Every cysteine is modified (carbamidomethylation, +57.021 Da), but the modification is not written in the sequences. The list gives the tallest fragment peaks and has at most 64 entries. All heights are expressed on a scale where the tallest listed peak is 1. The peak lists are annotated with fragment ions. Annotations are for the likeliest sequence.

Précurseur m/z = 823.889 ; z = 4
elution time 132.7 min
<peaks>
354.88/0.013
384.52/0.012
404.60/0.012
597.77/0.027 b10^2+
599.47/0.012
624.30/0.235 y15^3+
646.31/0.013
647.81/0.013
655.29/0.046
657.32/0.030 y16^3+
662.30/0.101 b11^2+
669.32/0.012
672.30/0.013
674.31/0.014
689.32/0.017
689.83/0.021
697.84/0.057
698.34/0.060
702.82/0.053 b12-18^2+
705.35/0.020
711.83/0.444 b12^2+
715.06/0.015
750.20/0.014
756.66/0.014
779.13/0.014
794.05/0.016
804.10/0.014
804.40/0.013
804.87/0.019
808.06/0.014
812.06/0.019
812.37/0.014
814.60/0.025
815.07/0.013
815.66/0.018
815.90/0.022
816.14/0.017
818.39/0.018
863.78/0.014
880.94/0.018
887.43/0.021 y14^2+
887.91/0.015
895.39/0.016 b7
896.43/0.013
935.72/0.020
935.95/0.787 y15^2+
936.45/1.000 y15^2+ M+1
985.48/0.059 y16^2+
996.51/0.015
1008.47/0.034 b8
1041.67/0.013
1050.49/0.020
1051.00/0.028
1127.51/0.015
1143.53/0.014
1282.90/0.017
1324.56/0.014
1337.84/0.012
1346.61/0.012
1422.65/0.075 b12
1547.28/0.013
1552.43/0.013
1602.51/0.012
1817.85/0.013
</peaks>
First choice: LRSYEDMIGEEVPPDQYYWAPLAQHER
Conf.: uncertain, 60%
Could also be: something else, uncertain, 40%
Measured neutral mass: 3291.527 Da

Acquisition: The analysed material came from Mus musculus. The proteins were cleaved with trypsin. Fragment spectra were generated by CID and measured on LTQ Orbitrap Elite.